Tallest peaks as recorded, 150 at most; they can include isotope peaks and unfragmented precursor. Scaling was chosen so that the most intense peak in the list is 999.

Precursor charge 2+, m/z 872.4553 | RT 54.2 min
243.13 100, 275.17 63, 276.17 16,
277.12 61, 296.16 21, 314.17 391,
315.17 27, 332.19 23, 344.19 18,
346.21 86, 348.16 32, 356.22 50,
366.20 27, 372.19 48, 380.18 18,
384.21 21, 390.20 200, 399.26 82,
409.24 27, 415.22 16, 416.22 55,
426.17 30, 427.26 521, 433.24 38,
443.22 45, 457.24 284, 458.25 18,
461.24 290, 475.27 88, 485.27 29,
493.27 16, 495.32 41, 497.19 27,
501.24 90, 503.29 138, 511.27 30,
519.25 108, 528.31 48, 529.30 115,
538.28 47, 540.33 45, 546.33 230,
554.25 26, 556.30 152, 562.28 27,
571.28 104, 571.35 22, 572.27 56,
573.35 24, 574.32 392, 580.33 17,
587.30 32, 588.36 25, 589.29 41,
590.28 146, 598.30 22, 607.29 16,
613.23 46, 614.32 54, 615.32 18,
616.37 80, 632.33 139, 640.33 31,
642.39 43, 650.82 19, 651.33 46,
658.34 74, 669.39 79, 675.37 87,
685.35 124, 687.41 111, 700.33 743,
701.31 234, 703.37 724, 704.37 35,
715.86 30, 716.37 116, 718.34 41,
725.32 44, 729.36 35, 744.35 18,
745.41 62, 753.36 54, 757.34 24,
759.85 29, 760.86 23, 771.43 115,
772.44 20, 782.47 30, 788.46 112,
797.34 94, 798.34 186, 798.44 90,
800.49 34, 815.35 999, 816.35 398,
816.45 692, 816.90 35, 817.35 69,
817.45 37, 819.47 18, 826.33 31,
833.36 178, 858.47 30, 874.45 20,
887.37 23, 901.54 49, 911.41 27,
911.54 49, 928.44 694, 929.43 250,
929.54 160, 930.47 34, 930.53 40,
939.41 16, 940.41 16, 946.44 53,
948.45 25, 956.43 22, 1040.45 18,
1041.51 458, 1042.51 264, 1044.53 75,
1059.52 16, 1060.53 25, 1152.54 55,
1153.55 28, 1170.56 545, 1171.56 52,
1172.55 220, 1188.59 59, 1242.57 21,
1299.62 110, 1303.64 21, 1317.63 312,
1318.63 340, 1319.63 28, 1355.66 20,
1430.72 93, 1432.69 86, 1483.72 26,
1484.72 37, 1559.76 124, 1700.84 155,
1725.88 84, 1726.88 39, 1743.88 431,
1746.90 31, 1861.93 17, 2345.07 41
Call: KANIESGDELIEAINK (fairly high)
Modified residues: none
Formula: C74H126N20O28
Precursor error: -5.2 ppm
Intensity explained: 16%
Cleavages seen: 10 of 15
Source protein: CheY chemotaxis protein or a CheY-like REC (Receiver) domain (SAMN05444388_10311, A0A1M5KBZ0)
Organism: Flavobacterium johnsoniae
Order not shown by the fragments: K1-N3, S6-G7, A13-I14, N15-K16
Fragment assignments:
- 427.26: b4
- 538.28: b5-H2O
- 556.30: b5
- 574.32: y5
- 650.82: y12-NH3++
- 669.39: y6-H2O
- 687.41: y6
- 715.86: y13++
- 782.47: y7-H2O
- 800.49: y7
- 911.54: y8-H2O
- 929.54: y8
- 1044.53: y9
- 1188.59: y11
- 1299.62: b12
- 1317.63: y12
- 1318.63: y12 iso1
- 1319.63: y12 iso2
- 1430.72: y13
- 1483.72: b14
- 1484.72: b14 iso1

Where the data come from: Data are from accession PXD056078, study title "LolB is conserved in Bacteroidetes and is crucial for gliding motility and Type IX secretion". Source species: Flavobacterium johnsoniae. Digest: trypsin. Recorded on timsTOF Pro.